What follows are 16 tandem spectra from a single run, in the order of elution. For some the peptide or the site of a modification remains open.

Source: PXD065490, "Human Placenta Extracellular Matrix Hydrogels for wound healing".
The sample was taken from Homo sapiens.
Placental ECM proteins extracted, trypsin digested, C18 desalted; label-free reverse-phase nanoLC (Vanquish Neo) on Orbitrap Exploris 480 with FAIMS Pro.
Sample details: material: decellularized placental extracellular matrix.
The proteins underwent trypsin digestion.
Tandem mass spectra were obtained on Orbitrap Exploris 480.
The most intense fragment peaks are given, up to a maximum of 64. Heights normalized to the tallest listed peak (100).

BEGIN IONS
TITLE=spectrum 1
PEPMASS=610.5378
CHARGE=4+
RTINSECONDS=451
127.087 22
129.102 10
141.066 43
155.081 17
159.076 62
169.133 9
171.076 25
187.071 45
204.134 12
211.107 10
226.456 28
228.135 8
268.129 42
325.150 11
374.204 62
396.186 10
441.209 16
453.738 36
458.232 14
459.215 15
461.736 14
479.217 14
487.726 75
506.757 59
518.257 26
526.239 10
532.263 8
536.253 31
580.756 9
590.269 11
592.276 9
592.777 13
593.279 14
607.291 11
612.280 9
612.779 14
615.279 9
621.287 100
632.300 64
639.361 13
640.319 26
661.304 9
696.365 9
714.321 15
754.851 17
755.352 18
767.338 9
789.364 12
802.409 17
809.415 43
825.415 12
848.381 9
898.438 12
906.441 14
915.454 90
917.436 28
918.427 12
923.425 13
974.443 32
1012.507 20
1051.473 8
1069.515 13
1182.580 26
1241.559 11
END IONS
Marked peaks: y2 204.13; y4 374.20; y6 518.26; y7 632.30; y9 802.41; y10 915.45; y10++ 458.23; y11 1012.51; y11++ 506.76; y13 1182.58; y14++ 640.32; b2 187.07; b13++ 580.76; b16++ 714.32; y1-H2O 129.10; y7-NH3 615.28; b11-H2O++ 479.22; a2 159.08; int(GP-CO) 127.09; int(GP) 155.08; int(P(+15.99)G) 171.08; int(PP(+15.99)) 211.11; int(IN) 228.14; int(P(+15.99)GP) 268.13; int(GPP(+15.99)G) 325.15; int(P(+15.99)GPQ) 396.19; int(P(+15.99)GPQGH) 590.27
What it could be: {"GEP(+15.99)GPQGHAGAQGPP(+15.99)GPP(+15.99)GINGSP(+15.99)GGK": "35%", "none of these": "65%"}
Precursor neutral mass: 2438.122 Da

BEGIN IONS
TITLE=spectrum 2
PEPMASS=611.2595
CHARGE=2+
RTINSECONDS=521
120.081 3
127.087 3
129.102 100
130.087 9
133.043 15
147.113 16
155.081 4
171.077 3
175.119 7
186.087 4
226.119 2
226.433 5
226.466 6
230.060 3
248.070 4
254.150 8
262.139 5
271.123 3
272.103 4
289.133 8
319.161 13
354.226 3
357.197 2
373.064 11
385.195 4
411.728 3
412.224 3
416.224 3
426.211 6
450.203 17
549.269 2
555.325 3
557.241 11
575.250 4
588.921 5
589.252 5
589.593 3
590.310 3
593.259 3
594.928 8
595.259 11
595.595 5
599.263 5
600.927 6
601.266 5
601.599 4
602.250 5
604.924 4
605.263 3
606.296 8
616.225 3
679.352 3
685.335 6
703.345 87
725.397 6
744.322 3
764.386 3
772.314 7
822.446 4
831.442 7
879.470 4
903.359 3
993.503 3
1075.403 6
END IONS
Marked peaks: y1 147.11; y2 262.14; y3 319.16; y4 450.20; y5 549.27; y6 606.30; y7 703.35; y8 831.44; y8++ 416.22; b5 616.23; b7 772.31; b8 903.36; b10 1075.40; y1-H2O 129.10; y1-NH3 130.09; y7-H2O 685.34; b3-H2O 373.06; a7 744.32; precursor-H2O++ 602.25; int(PGV) 254.15; int(PGVMGD) 557.24; immonium C(cam) 133.04
What it could be: {"C(+39.99)SC(+57.02)KPGVMGDK": "75%", "none of these": "25%"}
Precursor neutral mass: 1220.504 Da

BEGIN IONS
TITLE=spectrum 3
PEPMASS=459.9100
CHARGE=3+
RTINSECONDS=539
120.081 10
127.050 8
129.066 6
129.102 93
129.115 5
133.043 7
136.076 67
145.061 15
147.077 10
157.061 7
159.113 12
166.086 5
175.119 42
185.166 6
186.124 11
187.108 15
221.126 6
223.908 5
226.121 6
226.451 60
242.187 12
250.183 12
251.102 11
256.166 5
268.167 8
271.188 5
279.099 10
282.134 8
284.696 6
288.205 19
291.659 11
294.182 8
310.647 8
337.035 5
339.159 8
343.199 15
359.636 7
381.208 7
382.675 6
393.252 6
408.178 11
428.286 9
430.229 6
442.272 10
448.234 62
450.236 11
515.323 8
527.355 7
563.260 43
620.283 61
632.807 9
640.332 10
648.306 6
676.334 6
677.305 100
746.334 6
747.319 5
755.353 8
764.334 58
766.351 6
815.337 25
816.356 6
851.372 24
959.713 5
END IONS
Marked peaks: y1 175.12; y2 288.21; y3 448.23; y4 563.26; y4++ 282.13; y5 620.28; y5++ 310.65; y6 677.31; y6++ 339.16; y7 764.33; y7++ 382.68; y8 851.37; b2 242.19; b4 428.29; b5 527.36; y7-H2O 746.33; y7-NH3 747.32; int(SG-H2O) 127.05; int(SG) 145.06; int(VS-CO) 159.11; int(VS) 187.11; immonium R 129.12; immonium C(cam) 133.04
What it could be: {"IKVSVSSGGDC(+57.02)IR": "99%"}
Modified residues: carbamidomethylation on C11
Mass error: -0.0 ppm
Matched intensity: 50%
Backbone bonds with an ion: 10 of 12
Precursor neutral mass: 1376.708 Da

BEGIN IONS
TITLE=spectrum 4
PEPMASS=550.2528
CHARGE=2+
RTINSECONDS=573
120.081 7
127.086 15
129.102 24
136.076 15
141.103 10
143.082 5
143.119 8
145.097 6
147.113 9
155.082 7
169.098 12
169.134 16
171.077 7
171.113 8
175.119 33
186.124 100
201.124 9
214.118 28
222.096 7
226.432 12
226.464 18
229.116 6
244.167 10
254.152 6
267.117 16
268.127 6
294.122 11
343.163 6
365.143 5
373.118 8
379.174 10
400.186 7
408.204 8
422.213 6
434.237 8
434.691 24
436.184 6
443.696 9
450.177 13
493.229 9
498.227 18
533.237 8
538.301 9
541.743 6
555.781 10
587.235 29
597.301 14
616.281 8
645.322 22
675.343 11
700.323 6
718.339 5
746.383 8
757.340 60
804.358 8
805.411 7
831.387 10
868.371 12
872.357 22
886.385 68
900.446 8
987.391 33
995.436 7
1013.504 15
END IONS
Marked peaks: y1 175.12; y3 450.18; y4 587.24; y4++ 294.12; y5 700.32; y6 757.34; y6++ 379.17; y7 886.39; y7++ 443.70; y8++ 493.23; b2 214.12; b3 343.16; b4 400.19; y7-H2O 868.37; y7-H2O++ 434.69; a2 186.12; precursor-NH3++ 541.74; int(GI-CO) 143.12; int(GI) 171.11; int(VE-CO) 201.12; int(VE) 229.12
What it could be: {"NVEGIHC(+57.02)DR": "99%"}
Modified residues: carbamidomethylation on C7
Mass error: +3.1 ppm
Matched intensity: 49%
Backbone bonds with an ion: 7 of 8
Precursor neutral mass: 1098.491 Da

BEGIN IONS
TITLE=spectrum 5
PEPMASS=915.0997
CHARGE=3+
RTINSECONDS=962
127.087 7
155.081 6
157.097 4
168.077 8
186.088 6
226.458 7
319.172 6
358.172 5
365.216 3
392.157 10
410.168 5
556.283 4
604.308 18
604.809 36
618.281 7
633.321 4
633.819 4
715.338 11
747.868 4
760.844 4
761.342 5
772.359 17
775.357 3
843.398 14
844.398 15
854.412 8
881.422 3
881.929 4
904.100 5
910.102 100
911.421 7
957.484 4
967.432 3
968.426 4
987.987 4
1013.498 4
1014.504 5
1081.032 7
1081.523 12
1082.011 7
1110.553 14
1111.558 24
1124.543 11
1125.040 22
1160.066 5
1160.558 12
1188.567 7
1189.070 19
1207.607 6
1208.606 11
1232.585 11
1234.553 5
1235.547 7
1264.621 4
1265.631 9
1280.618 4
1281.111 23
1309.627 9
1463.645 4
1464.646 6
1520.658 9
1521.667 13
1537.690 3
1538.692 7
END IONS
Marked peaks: y3 319.17; y6 618.28; y7 715.34; y7++ 358.17; y8 772.36; y9 843.40; y11 1013.50; y12 1110.55; y13 1207.61; y13++ 604.31; y14 1264.62; b2 186.09; b2-H2O 168.08; b5-NH3 410.17; b11-NH3 967.43; b14-NH3 1234.55; int(PPGL) 365.22
What it could be: {"QGPSGASGERGPP(+15.99)GPMGPPGLAGPP(+15.99)GESGR": "35%", "none of these": "65%"}
Precursor neutral mass: 2742.277 Da

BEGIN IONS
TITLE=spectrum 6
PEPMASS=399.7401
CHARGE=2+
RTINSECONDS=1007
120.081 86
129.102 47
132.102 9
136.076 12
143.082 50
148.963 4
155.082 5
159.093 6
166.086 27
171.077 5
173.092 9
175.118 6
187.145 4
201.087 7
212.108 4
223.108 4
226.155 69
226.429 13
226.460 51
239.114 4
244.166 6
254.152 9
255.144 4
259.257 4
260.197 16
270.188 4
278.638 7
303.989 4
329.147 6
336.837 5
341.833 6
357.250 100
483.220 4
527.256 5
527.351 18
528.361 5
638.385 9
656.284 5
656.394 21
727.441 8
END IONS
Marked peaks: y1 132.10; y2 260.20; y3 357.25; y5 527.35; y6 656.39; y7 727.44; b2 143.08; b4 329.15; y6-H2O 638.39
What it could be: {"AAEGIPKL": "99%"}
Modified residues: none
Mass error: +1.2 ppm
Matched intensity: 36%
Backbone bonds with an ion: 7 of 7
Precursor neutral mass: 797.466 Da

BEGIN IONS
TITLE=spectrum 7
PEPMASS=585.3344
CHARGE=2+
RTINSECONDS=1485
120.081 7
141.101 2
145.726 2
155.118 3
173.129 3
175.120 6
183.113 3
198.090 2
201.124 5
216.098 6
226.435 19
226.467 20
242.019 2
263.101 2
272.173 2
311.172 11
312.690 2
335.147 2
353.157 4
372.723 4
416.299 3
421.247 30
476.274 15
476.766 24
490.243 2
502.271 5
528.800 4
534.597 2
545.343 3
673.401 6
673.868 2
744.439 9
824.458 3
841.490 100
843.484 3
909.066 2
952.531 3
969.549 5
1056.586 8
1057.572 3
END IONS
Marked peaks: y1 175.12; y3 416.30; y4 545.34; y5 673.40; y6 744.44; y6++ 372.72; y7 841.49; y7++ 421.25; y8 969.55; y9 1056.59; y9++ 528.80; b2 201.12; y7-NH3 824.46; y8-NH3 952.53; y8-H2O++ 476.27; y8-NH3++ 476.77; b2-H2O 183.11; b3-H2O 311.17; a2 173.13; int(SQ-H2O) 198.09; int(SQ) 216.10
What it could be: {"ISQPAQELKR": "99%"}
Modified residues: none
Mass error: -1.9 ppm
Matched intensity: 74%
Backbone bonds with an ion: 8 of 9
Precursor neutral mass: 1168.654 Da

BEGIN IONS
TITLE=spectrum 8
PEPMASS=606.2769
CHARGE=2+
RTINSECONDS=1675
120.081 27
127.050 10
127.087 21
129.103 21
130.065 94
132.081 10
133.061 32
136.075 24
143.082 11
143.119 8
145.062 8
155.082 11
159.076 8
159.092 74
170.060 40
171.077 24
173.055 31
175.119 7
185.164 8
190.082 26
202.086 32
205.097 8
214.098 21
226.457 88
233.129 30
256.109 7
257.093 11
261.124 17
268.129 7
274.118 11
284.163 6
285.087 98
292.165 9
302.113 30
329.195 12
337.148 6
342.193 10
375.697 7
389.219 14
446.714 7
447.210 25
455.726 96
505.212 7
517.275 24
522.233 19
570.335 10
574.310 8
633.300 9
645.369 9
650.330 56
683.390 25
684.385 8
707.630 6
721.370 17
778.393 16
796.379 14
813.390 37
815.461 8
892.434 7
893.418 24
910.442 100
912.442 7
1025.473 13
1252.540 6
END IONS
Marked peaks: y1 133.06; y2 190.08; y3 337.15; y5 522.23; y6 650.33; y7 813.39; y8 910.44; y8++ 455.73; y9 1025.47; b2 302.11; y2-NH3 173.06; y5-NH3 505.21; y6-NH3 633.30; y8-NH3 893.42; y8-NH3++ 447.21; a2 274.12; int(GF) 205.10; int(PY-CO) 233.13; int(PY) 261.12; int(YK) 292.17; int(PYK) 389.22; int(PYKQ) 517.28; int(PYKQGF) 721.37; immonium F 120.08; immonium Y 136.08; immonium W 159.09
What it could be: {"WDPYKQGFGN": "99%"}
Modified residues: none
Mass error: -1.2 ppm
Matched intensity: 52%
Backbone bonds with an ion: 8 of 9
Precursor neutral mass: 1210.539 Da

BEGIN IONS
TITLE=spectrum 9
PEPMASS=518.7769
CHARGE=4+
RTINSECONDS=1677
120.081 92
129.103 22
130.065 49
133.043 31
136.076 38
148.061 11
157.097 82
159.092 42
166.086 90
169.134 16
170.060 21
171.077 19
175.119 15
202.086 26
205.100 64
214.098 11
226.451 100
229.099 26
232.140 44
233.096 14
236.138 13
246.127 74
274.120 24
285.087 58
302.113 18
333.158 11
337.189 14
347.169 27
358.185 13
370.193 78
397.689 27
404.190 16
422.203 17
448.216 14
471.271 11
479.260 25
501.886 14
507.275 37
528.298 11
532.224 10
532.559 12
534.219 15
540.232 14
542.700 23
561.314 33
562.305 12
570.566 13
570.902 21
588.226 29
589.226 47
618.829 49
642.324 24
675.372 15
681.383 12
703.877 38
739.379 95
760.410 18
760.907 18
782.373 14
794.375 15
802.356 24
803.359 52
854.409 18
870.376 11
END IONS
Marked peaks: y1 175.12; y5 471.27; y5++ 236.14; y6 528.30; y12++ 561.31; y13++ 618.83; y14++ 675.37; y15++ 703.88; y16++ 760.41; y16+++ 507.28; b5-H2O 422.20; y16++ isotope 760.91
What it could be: {"EGPVGLP(+15.99)GIDGRP(+15.99)GPIGPAGAR": "35%", "none of these": "65%"}
Precursor neutral mass: 2071.078 Da

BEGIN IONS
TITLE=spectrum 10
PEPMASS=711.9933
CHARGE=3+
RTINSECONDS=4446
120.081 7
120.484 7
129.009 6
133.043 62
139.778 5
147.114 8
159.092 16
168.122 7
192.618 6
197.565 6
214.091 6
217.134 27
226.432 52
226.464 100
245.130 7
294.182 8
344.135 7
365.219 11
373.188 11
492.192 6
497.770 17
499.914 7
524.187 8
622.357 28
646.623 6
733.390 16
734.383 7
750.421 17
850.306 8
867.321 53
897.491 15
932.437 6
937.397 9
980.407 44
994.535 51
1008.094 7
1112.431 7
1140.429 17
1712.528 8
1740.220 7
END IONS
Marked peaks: y1 147.11; y2 294.18; y3 365.22; y6 622.36; y7 750.42; y8 897.49; y9 994.54; y9++ 497.77; b3 344.14; b7 867.32; b8 980.41; b9 1140.43; y7-NH3 733.39; int(PF-CO) 217.13; int(PF) 245.13; int(PFQ) 373.19; immonium F 120.08; immonium C(cam) 133.04; immonium W 159.09
What it could be: {"(+43.01)-GWGPHC(+57.02)EIC(+57.02)PFQGTVAFK": "85%", "none of these": "15%"}
Modified residues: carbamylation on the N-terminus, carbamidomethylation on C6 and carbamidomethylation on C9
Mass error: +0.9 ppm
Matched intensity: 60%
Backbone bonds with an ion: 10 of 17
Precursor neutral mass: 2132.958 Da

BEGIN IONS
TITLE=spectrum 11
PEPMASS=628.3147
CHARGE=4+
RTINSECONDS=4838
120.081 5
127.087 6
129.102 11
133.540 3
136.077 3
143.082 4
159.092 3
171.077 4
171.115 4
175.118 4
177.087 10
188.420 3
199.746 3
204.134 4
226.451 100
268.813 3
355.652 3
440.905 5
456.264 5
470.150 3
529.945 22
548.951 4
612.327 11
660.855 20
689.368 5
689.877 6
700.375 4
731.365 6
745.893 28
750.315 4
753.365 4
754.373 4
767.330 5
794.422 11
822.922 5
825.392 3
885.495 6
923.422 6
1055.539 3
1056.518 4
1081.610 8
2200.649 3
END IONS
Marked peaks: y1 175.12; y7 700.38; y9 885.50; y13++ 612.33; y14++ 660.86; y14+++ 440.91; y15++ 689.37; y16++ 745.89; y17++ 794.42; y17+++ 529.95; y18++ 822.92; y18+++ 548.95; b11 923.42; y24-H2O++ 1055.54; a2 129.10; int(GP(+15.99)-CO) 143.08; int(GP(+15.99)) 171.08
What it could be: {"VGP(+15.99)P(+15.99)GPSGNAGPP(+15.99)GPP(+15.99)GPAGKEGGKGPR": "15%", "VGPP(+15.99)GP(+15.99)SGNAGPP(+15.99)GPP(+15.99)GPAGKEGGKGPR": "15%", "none of these": "70%"}
The fragments leave the site open.
Precursor neutral mass: 2509.230 Da

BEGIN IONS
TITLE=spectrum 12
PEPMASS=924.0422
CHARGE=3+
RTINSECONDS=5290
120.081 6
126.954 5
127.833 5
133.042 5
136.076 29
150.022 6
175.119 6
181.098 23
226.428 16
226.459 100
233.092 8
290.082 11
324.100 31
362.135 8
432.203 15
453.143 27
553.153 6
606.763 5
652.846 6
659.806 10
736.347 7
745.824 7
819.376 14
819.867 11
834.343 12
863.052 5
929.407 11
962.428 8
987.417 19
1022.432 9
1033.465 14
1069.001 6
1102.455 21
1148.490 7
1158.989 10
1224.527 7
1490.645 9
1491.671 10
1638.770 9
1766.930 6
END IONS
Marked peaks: y1 175.12; y3 432.20; y6 834.34; y7 962.43; y8 1033.47; y9 1148.49; y11++ 659.81; y13 1490.65; y13++ 745.82; y16++ 929.41; y18++ 1022.43; y19++ 1102.46; y20++ 1158.99; b2 324.10; b3 453.14; int(C(+57.02)E) 290.08; immonium F 120.08; immonium C(cam) 133.04; immonium Y 136.08
What it could be: {"YC(+57.02)ELC(+57.02)ADGYFGDAVDAKNC(+57.02)QPC(+57.02)R selected as M+1": "99%"}
Modified residues: carbamidomethylation on C2, carbamidomethylation on C5, carbamidomethylation on C19 and carbamidomethylation on C22
Matched intensity: 47%
Backbone bonds with an ion: 13 of 22
Precursor neutral mass: 2769.105 Da (M+1 peak)

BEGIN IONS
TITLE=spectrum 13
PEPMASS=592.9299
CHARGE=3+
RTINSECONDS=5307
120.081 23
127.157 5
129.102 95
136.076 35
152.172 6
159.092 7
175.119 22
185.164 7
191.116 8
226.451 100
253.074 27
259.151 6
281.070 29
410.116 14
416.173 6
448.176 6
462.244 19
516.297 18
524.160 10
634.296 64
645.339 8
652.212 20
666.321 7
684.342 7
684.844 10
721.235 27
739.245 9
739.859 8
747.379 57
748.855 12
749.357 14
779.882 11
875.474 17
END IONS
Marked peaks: y1 175.12; y3 462.24; y5 634.30; y6 747.38; y7 875.47; y12++ 684.34; y13++ 748.86; b2 281.07; b3 410.12; b5 524.16; b6 652.21; b7 739.25; y13-H2O++ 739.86; b7-H2O 721.24; a2 253.07; immonium Y 136.08; immonium W 159.09; y12++ isotope 684.84; y13++ isotope 749.36
What it could be: {"C(+39.99)HEGGQSYKIGDTWR": "75%", "none of these": "25%"}
Precursor neutral mass: 1775.768 Da

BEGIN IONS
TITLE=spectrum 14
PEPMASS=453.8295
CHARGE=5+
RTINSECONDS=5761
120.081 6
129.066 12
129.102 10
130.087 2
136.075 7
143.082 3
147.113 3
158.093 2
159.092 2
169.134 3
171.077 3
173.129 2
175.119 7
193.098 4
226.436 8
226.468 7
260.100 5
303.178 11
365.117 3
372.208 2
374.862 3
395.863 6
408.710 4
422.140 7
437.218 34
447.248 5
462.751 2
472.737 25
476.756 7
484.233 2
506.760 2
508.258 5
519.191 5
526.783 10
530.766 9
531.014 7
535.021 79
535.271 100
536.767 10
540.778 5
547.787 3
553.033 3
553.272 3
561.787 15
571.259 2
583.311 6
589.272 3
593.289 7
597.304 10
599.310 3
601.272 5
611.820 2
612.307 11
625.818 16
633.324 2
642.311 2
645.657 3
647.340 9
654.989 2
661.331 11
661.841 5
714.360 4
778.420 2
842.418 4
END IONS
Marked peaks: y1 175.12; y3 303.18; y6 589.27; y8++ 408.71; y9++ 437.22; y10++ 472.74; y11++ 508.26; y12++ 536.77; y13++ 593.29; y13+++ 395.86; b2 129.07; b10++ 484.23; b11++ 540.78; b12++ 597.30; b13++ 625.82; b14++ 661.33; b21+++ 654.99; y1-NH3 158.09; y6-H2O 571.26
What it could be: {"GAP(+15.99)GERGRP(+15.99)GLP(+15.99)GAAGARGNDGAR": "35%", "none of these": "65%"}
Precursor neutral mass: 2264.111 Da

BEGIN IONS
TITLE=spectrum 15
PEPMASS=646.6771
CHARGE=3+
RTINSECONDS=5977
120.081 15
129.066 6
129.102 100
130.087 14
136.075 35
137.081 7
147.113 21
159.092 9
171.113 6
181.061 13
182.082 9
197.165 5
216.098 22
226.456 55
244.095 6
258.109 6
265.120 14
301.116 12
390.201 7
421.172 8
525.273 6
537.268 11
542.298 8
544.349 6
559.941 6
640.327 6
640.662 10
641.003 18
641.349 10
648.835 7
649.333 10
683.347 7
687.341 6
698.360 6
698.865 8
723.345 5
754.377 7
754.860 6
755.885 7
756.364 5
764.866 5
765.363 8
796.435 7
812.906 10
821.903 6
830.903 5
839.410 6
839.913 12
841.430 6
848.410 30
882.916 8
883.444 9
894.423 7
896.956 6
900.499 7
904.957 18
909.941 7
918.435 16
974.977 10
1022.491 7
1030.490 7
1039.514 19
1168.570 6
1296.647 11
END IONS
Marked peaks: y1 147.11; y5 544.35; y7 796.44; y9 1039.51; y10 1168.57; y11 1296.65; y11++ 648.84; y12++ 698.36; y13++ 755.89; y14++ 812.91; y15++ 848.41; y16++ 904.96; b5 542.30; b6 641.35; b15++ 839.41; y1-H2O 129.10; y1-NH3 130.09; y7-NH3++ 390.20; y9-NH3 1022.49; y15-NH3++ 839.91; b5-NH3 525.27; b15-NH3++ 830.90; precursor-H2O+++ 640.33; precursor-NH3+++ 640.66; int(AND) 301.12; y11++ isotope 649.33; y12++ isotope 698.87
What it could be: {"KLANDVKENEDHLNGLK selected as M+1": "99%"}
Modified residues: none
Matched intensity: 49%
Backbone bonds with an ion: 12 of 16
Precursor neutral mass: 1937.009 Da (M+1 peak)

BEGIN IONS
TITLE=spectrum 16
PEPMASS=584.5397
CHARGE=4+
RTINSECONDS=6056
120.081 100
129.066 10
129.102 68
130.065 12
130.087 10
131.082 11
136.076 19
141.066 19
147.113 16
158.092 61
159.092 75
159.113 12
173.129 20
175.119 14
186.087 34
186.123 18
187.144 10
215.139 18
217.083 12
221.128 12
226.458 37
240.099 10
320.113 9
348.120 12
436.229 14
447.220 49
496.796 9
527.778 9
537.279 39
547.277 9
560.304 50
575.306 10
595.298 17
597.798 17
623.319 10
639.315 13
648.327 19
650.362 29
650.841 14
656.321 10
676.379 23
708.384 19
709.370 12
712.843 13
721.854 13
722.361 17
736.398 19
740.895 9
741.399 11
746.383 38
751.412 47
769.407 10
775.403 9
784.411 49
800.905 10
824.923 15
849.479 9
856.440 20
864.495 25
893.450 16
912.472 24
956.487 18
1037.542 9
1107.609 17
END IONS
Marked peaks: y1 147.11; y4 447.22; y5 560.30; y6 746.38; y7 893.45; b6 656.32; b7 769.41; b8 856.44; b10++ 527.78; b14++ 721.85; y1-H2O 129.10; y1-NH3 130.09; b11-H2O++ 547.28; b12-H2O++ 597.80; b13-H2O++ 648.33; b14-H2O++ 712.84; immonium F 120.08; immonium W 159.09; b14++ isotope 722.36
What it could be: {"KEGFGHLSPTGTTEFWLGNEK": "90%"}
Modified residues: none
Mass error: +0.7 ppm
Matched intensity: 40%
Backbone bonds with an ion: 9 of 20
Precursor neutral mass: 2334.130 Da